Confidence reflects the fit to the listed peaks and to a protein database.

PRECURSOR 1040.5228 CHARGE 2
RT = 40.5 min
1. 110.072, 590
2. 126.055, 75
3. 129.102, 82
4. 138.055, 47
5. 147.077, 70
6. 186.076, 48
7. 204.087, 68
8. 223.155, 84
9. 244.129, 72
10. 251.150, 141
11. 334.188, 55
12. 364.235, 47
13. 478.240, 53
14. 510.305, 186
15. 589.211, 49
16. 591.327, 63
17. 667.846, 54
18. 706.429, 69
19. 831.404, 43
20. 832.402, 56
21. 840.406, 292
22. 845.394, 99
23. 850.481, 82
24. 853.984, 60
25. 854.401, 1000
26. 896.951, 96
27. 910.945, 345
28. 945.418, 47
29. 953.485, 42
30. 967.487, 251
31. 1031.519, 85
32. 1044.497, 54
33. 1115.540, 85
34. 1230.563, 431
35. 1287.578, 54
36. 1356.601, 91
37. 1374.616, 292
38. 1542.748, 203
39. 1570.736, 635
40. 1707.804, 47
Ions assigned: 110.072 = Imm-H, 147.077 = y1, 223.155 = internal HI-CO, 251.150 = internal HI, 334.188 = internal PVH, 364.235 = internal HIL, 510.305 = y4, 589.211 = b5, 706.429 = y6, 845.394 = b16-H2O^2, 850.481 = y8, 854.401 = b16^2, 910.945 = b17^2, 967.487 = b18^2, 1031.519 = prec-H2O^2, 1044.497 = b9, 1115.540 = b10, 1230.563 = b11, 1287.578 = b12, 1356.601 = b13-H2O, 1374.616 = b13, 1542.748 = a15, 1570.736 = b15, 1707.804 = b16
Best match: [+42.0106]-SEDNTLSRVADGSPVHILQ
Certainty: secure, 99%
PTMs: acetylation on the N-terminus
Elemental formula: C87H142N26O33
Theoretical neutral mass: 2079.0233 Da
Mass error: +3.7 ppm
Explained intensity: 81%
Cleavages seen: 10 of 18
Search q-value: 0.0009
Protein match: Gamma-secretase subunit PEN-2 (LOC103511763, A0A1S3D5C1)
Protein positions: 2-20
Protein's organism: Diaphorina citri
Neutral mass: 2079.031 Da
Residues whose order the peaks leave open: S1-T5, L6-V9, P14-V15

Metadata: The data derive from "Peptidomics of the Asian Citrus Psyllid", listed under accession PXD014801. Sample species: Diaphorina citri. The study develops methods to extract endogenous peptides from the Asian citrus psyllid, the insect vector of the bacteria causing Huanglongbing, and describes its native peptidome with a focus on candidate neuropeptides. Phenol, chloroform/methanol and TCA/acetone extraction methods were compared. Which protease was used? None; the peptides were measured undigested. Instrument used: Orbitrap Fusion Lumos.